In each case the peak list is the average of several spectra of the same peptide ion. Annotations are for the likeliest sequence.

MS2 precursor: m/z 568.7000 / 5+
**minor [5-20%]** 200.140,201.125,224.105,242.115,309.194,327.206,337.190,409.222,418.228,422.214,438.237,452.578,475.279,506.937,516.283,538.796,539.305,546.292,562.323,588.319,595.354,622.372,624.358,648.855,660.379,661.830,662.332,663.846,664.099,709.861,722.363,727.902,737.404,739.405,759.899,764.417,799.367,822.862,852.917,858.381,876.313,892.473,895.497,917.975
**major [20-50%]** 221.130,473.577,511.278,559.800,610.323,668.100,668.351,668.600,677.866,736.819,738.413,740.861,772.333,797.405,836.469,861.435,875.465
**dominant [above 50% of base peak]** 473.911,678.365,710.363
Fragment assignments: 409.222 (y3), 624.358 (b16³⁺), 737.404 (b7-H2O), 740.861 (y12²⁺), 797.405 (y13²⁺), 852.917 (y14-NH3²⁺), 861.435 (y14²⁺), 892.473 (b8), 917.975 (y15²⁺)
Putative IDs:
* GIDALREHLLQLPEREHASQHSFR 90%
PTMs: none; Chemical formula: C123H195N41O37; Intensity explained: 13%

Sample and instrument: organism=Escherichia coli. The spectra were recorded with HCD fragmentation.